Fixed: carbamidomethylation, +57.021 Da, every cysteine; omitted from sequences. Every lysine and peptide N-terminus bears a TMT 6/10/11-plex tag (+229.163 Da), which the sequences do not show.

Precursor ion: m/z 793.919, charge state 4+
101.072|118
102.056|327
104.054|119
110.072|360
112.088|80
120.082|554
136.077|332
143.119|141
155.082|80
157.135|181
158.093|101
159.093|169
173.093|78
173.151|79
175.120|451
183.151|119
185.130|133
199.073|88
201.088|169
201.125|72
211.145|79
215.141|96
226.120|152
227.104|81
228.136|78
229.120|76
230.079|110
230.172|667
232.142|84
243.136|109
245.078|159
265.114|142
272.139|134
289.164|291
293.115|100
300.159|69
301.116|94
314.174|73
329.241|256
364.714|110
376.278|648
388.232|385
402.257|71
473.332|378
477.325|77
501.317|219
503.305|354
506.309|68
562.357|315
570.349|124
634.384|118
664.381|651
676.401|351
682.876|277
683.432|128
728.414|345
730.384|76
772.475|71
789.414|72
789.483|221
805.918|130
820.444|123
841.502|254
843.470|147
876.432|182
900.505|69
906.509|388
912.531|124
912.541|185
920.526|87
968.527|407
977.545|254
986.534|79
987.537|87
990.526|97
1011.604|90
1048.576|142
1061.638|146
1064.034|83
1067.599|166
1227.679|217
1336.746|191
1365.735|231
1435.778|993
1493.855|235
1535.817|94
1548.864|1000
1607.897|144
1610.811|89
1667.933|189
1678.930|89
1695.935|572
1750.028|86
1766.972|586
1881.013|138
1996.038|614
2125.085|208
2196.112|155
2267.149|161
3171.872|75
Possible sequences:
1. TATPQIAVSEHALFAGGDEAAIEYIVGGR: almost certain
Modifications: only the fixed ones; Molecular formula: C138[13C]4H223N36[15N]O45; Calculated mass: 3171.6403 Da; Bonds covered: 23 of 28; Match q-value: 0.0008; Measured neutral mass: 3171.647 Da; Order not shown by the fragments: T1-A2, P4-Q5, S9-E10, I22-E23
Identified fragments:
b13 1548.864
b12 1435.778
whole tag 230.172
y6 664.381
b18 1996.038
b15 1766.972
b14 1695.935
imm. F 120.082
y1 175.120
y8 906.509
y4 388.232
imm. H 110.072
b3 503.305
b5 728.414
imm. Y 136.077
imm. E 102.056
y3 289.164
b11²⁺ 682.876
y9 977.545
b6 841.502
y5 501.317
b10 1227.679
b19 2125.085
a14 1667.933
internal IA-CO 157.135
internal EA 201.088
b21 2267.149
internal DE 245.078
b20 2196.112
internal PQ 226.120
y10 1048.576
b17 1881.013
y3-NH3 272.139
internal IA 185.130
b7 912.531
imm. Q 101.072
internal GGD 230.079
internal IE 243.136
y1-NH3 158.093
internal EY 293.115
internal IE-CO 215.141
internal AGGD 301.116
b8 1011.604
y2 232.142
internal AT-H2O 155.082
imm. R-NH3 112.088
internal AT 173.093
internal AIE 314.174
p-H2O⁴⁺ 789.414
b2 402.257

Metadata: Sample organism: Cupriavidus necator H16. Sample details: strain: H16; material: cells. enzyme=trypsin. Source instrument: Q Exactive. Fragment peaks have been charge-reduced to 1+ wherever their charge could be determined.